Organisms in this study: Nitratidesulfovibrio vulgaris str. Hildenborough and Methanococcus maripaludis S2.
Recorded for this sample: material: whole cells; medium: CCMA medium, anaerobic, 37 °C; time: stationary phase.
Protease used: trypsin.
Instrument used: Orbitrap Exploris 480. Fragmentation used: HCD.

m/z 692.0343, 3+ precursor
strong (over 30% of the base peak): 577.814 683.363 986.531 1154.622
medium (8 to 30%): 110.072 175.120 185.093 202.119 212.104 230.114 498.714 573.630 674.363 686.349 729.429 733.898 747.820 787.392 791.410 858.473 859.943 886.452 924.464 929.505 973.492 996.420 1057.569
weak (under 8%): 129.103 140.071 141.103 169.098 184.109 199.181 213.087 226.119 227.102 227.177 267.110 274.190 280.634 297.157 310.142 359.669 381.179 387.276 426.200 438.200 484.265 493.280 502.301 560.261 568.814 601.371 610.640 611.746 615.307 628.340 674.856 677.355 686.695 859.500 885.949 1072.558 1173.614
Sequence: LLEHDIMVAGHHINYRR
Chance of being right: 0.90
Mods: none
Precursor mass error: +5.8 ppm
Share of listed intensity explained: 16%
Bonds covered: 7 of 16
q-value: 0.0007
Observed mass: 2073.081 Da
Labelled peaks: {"imm(H)": 110.072, "y1": 175.120, "a2": 199.181, "b2": 227.177, "b4": 493.280, "y14+++": 573.630, "y11++": 677.355, "y12++": 733.898, "y13++": 791.410, "y6": 858.473, "y14++": 859.943, "y15++": 924.464}